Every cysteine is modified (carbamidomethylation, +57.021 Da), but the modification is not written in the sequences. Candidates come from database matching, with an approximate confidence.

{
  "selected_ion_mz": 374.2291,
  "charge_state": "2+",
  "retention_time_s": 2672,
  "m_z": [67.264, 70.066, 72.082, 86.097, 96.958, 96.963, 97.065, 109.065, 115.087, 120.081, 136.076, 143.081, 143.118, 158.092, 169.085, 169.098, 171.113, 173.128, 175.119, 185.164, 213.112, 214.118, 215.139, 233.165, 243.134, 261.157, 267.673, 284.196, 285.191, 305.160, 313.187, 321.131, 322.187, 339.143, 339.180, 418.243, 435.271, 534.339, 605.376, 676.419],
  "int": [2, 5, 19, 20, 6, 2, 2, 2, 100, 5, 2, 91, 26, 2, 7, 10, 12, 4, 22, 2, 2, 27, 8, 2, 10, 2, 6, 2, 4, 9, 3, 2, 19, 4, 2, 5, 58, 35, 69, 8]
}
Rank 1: AAAVLFR
Confidence in the match: high
Other possibilities: nothing close
Modified residues: none | Chemical formula: C35H58N10O8 | Calculated monoisotopic mass: 746.4439 Da | Mass error: -0.3 ppm | Cleavages seen: 6 of 6 | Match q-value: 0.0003
Assignments:
  175.119 y1
  322.187 y2
  435.271 y3
  534.339 y4
  267.673 y4++
  605.376 y5
  676.419 y6
  143.081 b2
  214.118 b3
  313.187 b4
  158.092 y1-NH3
  305.160 y2-NH3
  418.243 y3-NH3
  115.087 a2
  285.191 a4
  143.118 AV-CO internal
  171.113 AV internal
  233.165 LF-CO internal
  261.157 LF internal
  284.196 AVL internal
  72.082 immonium V
  86.097 immonium L/I
  120.081 immonium F

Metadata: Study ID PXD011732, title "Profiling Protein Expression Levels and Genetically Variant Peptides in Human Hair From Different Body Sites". Sample from Homo sapiens. Proteins were subjected to digestion with trypsin. MS2 spectra: HCD, acquired on Q Exactive.